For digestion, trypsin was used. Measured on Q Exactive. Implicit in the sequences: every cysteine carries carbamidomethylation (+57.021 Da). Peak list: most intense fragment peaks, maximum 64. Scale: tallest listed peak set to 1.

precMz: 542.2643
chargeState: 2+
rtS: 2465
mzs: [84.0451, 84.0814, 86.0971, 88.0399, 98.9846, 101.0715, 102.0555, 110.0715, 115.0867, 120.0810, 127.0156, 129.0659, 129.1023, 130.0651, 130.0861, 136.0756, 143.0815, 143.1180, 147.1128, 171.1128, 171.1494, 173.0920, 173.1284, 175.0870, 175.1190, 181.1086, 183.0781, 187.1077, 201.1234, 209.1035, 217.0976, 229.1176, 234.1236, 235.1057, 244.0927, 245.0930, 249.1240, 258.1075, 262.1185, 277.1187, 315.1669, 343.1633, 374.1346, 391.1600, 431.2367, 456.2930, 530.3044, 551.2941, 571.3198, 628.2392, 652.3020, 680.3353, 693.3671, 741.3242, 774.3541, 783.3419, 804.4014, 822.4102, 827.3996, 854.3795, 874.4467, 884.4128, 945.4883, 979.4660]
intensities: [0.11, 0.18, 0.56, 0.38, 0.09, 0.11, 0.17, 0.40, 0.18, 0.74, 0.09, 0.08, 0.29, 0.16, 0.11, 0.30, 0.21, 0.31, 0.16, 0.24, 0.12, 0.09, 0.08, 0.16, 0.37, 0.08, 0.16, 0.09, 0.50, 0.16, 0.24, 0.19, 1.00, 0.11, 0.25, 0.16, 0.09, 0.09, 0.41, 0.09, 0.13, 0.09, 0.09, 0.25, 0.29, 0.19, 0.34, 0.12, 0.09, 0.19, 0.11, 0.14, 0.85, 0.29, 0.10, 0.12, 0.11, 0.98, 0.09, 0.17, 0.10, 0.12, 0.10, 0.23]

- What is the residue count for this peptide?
  The peptide is 9 residues long.

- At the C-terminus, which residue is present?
  Arginine, symbol R.

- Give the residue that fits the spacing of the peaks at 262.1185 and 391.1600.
  The step is 129.0415; glutamate (E) has residue mass 129.0426 and matches it.

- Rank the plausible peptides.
  NFEYVNAAR [secure, 99%]

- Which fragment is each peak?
  y1+ (175.1190); y4+ (431.2367); y5+ (530.3044); y6+ (693.3671); y7+ (822.4102); b2+ (262.1185); b3+ (391.1600); y7-H2O+ (804.4014); b2-NH3+ (245.0930); b3-NH3+ (374.1346); a2+ (234.1236); int AA-CO (115.0867); int AA (143.0815); int FE-CO (249.1240); int FE (277.1187); imm. E-H2O (84.0451); imm. E (102.0555); imm. F (120.0810); imm. Y (136.0756)